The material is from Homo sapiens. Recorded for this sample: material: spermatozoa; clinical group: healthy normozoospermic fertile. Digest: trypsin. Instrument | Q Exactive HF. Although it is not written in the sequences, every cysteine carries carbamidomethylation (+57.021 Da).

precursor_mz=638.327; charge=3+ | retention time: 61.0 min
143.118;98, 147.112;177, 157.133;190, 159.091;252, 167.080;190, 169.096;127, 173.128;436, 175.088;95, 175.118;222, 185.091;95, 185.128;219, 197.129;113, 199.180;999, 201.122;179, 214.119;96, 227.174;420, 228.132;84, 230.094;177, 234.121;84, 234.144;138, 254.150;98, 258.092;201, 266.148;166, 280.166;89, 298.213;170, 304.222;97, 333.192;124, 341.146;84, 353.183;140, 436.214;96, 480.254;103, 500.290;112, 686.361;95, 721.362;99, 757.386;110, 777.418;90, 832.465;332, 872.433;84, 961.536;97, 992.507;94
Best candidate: SSPSLPPASPCPALAFWK
Confidence: 90%
Formula: C89H133N21O24S | Share of listed intensity explained: 18% | Cleavages seen: 6 of 17 | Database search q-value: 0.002 | Protein: Protein MENT (MENT, Q9BUN1) | Position in protein: 296-313 | Observed mass: 1911.959 Da
Annotated peaks:
832.465,y7
159.091,immonium W
147.112,y1
333.192,y2
480.254,y3
721.362,y13++
992.507,y8
341.146,b4-H2O